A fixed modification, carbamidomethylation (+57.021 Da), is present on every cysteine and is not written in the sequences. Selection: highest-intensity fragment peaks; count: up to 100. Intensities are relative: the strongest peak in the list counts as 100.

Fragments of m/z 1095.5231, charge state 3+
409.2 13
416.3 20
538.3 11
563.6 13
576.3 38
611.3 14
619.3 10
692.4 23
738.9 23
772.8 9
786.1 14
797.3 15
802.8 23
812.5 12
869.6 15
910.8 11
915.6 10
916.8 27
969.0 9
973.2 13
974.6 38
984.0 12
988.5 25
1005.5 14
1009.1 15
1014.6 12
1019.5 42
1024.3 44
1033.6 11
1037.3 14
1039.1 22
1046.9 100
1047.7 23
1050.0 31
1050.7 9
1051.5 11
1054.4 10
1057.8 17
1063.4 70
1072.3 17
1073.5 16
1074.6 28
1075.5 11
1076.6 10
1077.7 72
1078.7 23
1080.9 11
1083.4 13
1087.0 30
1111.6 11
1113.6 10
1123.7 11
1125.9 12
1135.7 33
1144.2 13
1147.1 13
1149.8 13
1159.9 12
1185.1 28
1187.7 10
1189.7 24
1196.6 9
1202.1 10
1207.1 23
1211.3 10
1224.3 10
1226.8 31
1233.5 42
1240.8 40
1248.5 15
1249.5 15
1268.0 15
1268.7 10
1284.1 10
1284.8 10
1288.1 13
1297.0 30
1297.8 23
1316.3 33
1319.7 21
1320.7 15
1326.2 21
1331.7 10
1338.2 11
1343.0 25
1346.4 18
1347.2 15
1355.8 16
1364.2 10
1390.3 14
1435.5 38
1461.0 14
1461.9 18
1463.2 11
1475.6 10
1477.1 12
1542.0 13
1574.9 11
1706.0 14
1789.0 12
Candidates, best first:
1. (fo)-NYDGDVQSDILAQGFGSLGLMTSVLVCPDGK [40%]
2. other [60%]
Precursor neutral mass: 3283.547 Da
Labelled peaks: 416.3: y4, 576.3: y5, 692.4: b6, 869.6: y8-H2O, 974.6: y9, 1005.5: b9-NH3, 1135.7: b10, 1189.7: y23^2 or y11-NH3, 1233.5: y24^2, 1248.5: b11, 1297.0: y25^2 or b25-H2O^2, 1319.7: y12 or b12, 1435.5: b27^2

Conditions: Organism of origin: Mus musculus. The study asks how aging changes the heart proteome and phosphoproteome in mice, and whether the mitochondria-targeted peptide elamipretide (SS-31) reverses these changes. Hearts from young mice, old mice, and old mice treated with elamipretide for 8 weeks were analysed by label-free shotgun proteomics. Sample conditions: material: heart; extract: phosphopeptide enrichment (Fe-IMAC); method: LTQ Orbitrap Velos, CID ion trap MS/MS. Protease used: trypsin. Which fragmentation method? CID. Low-resolution MS/MS; allow 0.5 m/z on fragment masses.